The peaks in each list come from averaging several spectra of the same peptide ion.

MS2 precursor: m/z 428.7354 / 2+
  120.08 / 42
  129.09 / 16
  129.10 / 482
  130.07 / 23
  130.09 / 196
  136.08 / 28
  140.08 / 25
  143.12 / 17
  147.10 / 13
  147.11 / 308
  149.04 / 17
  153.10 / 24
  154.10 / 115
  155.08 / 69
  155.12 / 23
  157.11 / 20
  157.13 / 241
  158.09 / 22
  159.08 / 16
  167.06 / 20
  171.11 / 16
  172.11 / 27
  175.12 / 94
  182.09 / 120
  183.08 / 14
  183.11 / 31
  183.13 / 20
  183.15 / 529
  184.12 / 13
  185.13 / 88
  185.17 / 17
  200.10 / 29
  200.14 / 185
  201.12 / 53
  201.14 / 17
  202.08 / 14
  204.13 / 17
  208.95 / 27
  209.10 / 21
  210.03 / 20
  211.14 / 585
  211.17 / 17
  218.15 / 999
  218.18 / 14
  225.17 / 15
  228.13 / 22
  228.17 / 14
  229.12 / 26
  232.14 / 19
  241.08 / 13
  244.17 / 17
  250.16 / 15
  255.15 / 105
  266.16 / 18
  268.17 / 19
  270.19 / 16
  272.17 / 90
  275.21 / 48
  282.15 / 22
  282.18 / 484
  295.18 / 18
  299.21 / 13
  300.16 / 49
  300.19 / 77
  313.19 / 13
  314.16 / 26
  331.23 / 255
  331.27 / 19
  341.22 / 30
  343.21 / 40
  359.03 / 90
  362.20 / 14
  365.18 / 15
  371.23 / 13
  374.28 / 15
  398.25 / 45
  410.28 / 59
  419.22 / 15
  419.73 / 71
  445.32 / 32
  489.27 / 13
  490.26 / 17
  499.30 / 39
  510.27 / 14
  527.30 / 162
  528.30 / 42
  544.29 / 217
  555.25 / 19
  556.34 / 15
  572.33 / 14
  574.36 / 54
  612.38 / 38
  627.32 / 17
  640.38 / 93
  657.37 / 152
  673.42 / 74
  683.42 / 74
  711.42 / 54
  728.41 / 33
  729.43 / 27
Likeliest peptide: QAINSAPR
Match confidence: highly likely, 90%
Elemental formula: C35H61N13O12 | Matched intensity: 14% | Backbone bonds with an ion: 6 of 7
Marked peaks: 175.12 = y1+, 272.17 = y2+, 343.21 = y3+, 544.29 = y5+, 657.37 = y6+, 728.41 = y7+, 200.10 = b2+, 313.19 = b3+, 157.11 = y1-H2O+, 158.09 = y1-NH3+, 255.15 = y2-NH3+, 182.09 = b2-H2O+, 183.08 = b2-NH3+, 295.18 = b3-H2O+, 172.11 = a2+, 419.73 = precursor-H2O++, 729.43 = y7+ M+1

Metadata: Species sampled: Escherichia coli. How were the ions fragmented? By HCD.